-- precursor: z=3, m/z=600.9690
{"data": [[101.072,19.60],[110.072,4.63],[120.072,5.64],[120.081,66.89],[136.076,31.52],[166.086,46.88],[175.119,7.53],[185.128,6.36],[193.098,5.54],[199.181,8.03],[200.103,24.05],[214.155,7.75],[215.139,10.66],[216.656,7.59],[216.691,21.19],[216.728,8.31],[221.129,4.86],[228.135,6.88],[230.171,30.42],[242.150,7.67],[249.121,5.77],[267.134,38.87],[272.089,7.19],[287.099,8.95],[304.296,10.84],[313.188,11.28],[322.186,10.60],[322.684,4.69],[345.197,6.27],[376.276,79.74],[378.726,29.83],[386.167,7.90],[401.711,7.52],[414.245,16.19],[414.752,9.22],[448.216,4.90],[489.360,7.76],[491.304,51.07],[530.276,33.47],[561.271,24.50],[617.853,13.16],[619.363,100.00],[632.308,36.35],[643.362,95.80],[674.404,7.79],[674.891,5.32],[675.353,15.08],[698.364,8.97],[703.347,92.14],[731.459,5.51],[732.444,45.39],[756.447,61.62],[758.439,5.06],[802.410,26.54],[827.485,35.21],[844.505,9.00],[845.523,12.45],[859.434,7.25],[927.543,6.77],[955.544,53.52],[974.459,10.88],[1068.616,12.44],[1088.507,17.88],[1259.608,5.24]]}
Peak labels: 166.086 [y(1)], 267.134 [y(2)], 345.197 [b(1)], 561.271 [b(3)], 632.308 [b(4)], 703.347 [b(5)], 802.410 [b(6)], 859.434 [b(7)], 974.459 [b(8)], 1088.507 [b(9)], 249.121 [y(2)-H2O], 675.353 [a(5)], 228.135 [int. AVG], 242.150 [int. AAV], 287.099 [int. GDN], 386.167 [int. VGDN], 448.216 [int. NIGY], 120.081 [Imm-F], 136.076 [Imm-Y], 230.171 [cleaved tag]
Plausible peptides:
#1 [+229.1629]-DTDAAVGDNIGYITF (99%)
Molecular formula: C77[13C]4H122N17[15N]O28; Calculated mass: 1799.8780 Da; Mass error: +3.9 ppm; Share of listed intensity explained: 35%; Cleavages seen: 10 of 14; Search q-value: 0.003; Neutral mass: 1799.885 Da; Cleavage: one end was not made by the enzyme; Order not shown by the fragments: T2-D3, I10-I13

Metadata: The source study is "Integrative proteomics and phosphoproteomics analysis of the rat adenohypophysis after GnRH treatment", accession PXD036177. The sample was prepared from Rattus norvegicus. Experimental condition: material: adenohypophysis; multiplexed conditions: negative control and GnRH (gonadorelin) treated. Digestion of the proteins employed trypsin. The fragmentation method was HCD, and the measurements were made on Q Exactive HF.